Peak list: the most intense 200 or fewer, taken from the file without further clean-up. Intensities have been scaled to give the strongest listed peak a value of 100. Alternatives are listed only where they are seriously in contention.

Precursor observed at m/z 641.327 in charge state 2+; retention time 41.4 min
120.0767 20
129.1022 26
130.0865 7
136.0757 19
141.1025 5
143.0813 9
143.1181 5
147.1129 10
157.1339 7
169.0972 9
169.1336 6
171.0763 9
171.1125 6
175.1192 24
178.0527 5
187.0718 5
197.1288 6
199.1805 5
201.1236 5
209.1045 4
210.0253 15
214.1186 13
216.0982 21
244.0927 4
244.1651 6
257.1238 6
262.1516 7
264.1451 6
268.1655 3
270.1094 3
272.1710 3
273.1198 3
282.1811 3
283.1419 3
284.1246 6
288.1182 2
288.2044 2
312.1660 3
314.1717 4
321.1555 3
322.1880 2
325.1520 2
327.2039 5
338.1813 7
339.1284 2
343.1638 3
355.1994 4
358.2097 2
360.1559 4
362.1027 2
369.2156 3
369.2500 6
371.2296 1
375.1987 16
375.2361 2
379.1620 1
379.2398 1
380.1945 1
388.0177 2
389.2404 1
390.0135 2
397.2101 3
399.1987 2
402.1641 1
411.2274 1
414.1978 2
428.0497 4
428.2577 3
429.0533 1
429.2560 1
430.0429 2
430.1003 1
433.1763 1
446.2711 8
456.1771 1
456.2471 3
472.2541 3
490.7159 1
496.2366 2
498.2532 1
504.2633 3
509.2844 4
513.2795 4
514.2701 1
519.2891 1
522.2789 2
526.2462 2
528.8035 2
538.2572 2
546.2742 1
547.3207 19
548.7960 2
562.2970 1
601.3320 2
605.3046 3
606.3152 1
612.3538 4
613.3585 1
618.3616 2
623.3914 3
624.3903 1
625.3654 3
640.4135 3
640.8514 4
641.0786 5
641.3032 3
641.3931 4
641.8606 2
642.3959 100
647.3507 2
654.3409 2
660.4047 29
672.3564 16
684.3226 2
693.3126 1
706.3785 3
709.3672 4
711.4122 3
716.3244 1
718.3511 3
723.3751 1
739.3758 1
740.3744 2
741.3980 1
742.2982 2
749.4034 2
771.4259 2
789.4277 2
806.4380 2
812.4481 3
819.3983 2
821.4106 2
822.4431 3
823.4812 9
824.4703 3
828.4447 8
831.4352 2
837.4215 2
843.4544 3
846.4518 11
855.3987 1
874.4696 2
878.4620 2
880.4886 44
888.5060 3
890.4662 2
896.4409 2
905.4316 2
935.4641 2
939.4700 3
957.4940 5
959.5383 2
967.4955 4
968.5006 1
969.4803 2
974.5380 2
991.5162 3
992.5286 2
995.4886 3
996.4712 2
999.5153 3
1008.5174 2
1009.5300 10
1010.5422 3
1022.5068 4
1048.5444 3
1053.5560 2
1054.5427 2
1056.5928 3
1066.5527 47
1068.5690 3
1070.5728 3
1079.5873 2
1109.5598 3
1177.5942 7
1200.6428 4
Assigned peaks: y10 at 1066.5527, y8 at 880.4886, y6 at 660.4047, y1 at 175.1192, b2 at 216.0982, Imm-Y at 136.0757, y5 at 547.3207, y9 at 1009.5300, y4 at 446.2711, y2 at 262.1516, int. GEG at 244.0927, y9 iso1 at 1010.5422, b3 at 273.1198, int. TGE-H2O at 270.1094, y4-H2O at 428.2577, y9-H2O at 991.5162, y10-H2O at 1048.5444, int. TGE at 288.1182, y3 at 375.2361, y7-NH3 at 806.4380, y3-NH3 at 358.2097, b4 at 402.1641
First choice: NTGEGYLTALSR
Match probability: 99%
Lower-ranked matches: none in contention
Modifications: none; Formula: C54H88N16O20; Theoretical neutral mass: 1280.6361 Da; Intensity explained: 28%; Protein match: Cytochrome c-type biogenesis protein cycK (MELA_02502, A0A564ZLY4); Protein's organism: Candidatus Methylomirabilis; Residues whose order the peaks leave open: N1-T2, G5-Y6

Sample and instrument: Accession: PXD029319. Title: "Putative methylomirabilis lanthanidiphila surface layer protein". Taxon: Candidatus Methylomirabilis lanthanidiphila. Recorded for this sample: material: enriched S-layer patches from bioreactor enrichment culture; medium: nitrite mineral medium with methane; extract: S-layer enrichment (SDS boiling, ultracentrifugation). The protein sample was treated with trypsin for digestion. Acquired on Q Exactive.